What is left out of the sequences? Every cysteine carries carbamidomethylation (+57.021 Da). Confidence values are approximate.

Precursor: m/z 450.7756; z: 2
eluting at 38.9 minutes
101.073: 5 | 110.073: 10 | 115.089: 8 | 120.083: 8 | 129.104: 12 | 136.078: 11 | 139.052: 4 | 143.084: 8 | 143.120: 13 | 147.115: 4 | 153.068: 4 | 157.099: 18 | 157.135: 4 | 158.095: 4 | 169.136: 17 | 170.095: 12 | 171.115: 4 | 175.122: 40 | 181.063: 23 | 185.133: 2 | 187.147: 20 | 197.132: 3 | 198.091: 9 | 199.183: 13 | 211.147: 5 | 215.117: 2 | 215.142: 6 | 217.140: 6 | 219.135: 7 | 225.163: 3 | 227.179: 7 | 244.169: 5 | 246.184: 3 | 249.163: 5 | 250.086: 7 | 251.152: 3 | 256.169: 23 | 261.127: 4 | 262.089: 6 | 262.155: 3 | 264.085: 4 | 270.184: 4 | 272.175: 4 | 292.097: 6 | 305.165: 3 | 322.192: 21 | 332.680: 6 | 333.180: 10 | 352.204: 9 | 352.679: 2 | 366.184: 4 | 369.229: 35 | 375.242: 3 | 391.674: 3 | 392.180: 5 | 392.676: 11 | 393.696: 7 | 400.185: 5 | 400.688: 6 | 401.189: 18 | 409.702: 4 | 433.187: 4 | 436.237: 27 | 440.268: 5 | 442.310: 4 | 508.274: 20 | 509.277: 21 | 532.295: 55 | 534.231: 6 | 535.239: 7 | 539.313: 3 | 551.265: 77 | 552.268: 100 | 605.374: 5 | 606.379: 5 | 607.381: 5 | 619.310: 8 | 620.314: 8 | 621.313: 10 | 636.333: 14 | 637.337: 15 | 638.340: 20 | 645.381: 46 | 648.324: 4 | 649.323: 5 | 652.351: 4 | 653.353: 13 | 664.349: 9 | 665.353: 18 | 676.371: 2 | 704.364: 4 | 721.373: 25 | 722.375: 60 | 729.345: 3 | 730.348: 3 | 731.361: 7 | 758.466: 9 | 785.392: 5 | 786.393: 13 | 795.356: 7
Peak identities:
| m/z | ion |
|---|---|
| 532.295 | y4 |
| 645.381 | y5 |
| 175.122 | y1 |
| 369.229 | y3 |
| 256.169 | b3 |
| 136.078 | immonium Y |
| 758.466 | y6 |
| 352.204 | y3-NH3 |
| 143.084 | b2 |
| 115.089 | a2 |
| 158.095 | y1-NH3 |
| 272.175 | y2 |
Ranking:
1. AAILYPPR 0.99
Elemental formula: C43H69N11O10
Matched intensity: 22%
Precursor neutral mass: 899.537 Da
Residues whose order the peaks leave open: none

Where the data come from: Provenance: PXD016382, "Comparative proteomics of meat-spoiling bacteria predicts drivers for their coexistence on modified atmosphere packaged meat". Sample conditions: material: bacterial cells; medium: meat simulation medium; time: exponential growth phase. Proteolysis was carried out with trypsin. Instrument: Q Exactive HF-X; fragmentation: HCD.